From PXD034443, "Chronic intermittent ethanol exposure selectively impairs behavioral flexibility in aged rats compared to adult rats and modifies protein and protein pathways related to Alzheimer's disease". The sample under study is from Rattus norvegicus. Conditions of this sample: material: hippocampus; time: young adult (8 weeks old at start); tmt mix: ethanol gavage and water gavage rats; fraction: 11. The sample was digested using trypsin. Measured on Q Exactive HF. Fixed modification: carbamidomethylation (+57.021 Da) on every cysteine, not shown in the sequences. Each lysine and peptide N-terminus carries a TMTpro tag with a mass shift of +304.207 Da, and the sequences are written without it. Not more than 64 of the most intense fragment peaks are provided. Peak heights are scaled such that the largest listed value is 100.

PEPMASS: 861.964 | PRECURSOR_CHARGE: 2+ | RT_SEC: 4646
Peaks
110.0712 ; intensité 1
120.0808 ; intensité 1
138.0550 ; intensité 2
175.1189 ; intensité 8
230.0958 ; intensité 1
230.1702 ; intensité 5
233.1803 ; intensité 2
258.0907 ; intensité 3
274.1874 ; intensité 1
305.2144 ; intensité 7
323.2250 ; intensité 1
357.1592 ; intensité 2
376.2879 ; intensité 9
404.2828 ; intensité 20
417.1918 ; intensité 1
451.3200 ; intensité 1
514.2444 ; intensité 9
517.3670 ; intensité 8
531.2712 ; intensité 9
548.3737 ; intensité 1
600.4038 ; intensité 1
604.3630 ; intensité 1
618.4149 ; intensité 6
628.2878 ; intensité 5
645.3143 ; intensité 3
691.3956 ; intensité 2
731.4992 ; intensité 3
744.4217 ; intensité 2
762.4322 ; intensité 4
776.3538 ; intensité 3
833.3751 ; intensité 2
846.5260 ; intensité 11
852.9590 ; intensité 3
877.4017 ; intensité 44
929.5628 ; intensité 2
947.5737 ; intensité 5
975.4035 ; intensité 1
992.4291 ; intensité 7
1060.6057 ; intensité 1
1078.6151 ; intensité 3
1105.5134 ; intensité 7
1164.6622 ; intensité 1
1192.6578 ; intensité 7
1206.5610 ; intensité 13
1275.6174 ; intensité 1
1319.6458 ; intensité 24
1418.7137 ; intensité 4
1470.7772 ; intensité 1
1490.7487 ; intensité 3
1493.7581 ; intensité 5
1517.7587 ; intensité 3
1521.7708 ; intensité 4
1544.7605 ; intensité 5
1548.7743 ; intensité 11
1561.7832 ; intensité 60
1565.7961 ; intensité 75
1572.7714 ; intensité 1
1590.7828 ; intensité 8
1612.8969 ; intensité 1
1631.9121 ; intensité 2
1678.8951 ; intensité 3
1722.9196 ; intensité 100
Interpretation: VLTLDTMNPCVR, 0.99
Chemical formula: C67[13C]7H128N18[15N]2O22S2; Calculated mass: 1721.9129 Da; Share of listed intensity explained: 60%; Bond coverage: 10 of 11; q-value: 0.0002; From protein: Alanine aminotransferase 1 (Gpt, P25409); Organism: Rattus norvegicus; Stretches of unproven order: P9-C10
Matched peaks: 175.1189: y1 | 274.1874: y2 | 305.2144: intact tag | 357.1592: internal PCV | 376.2879: a1 | 404.2828: b1 | 417.1918: y3-NH3 | 514.2444: y4-NH3 | 517.3670: b2 | 531.2712: y4 | 600.4038: b3-H2O | 618.4149: b3 | 628.2878: y5-NH3 | 645.3143: y5 | 731.4992: b4 | 776.3538: y6 | 846.5260: b5 | 852.9590: parent-H2O++ | 877.4017: y7 | 929.5628: b6-H2O | 947.5737: b6 | 975.4035: y8-NH3 | 992.4291: y8 | 1060.6057: b7-H2O | 1078.6151: b7 | 1105.5134: y9 | 1164.6622: a8 | 1192.6578: b8 | 1206.5610: y10 | 1319.6458: y11 | 1722.9196: parent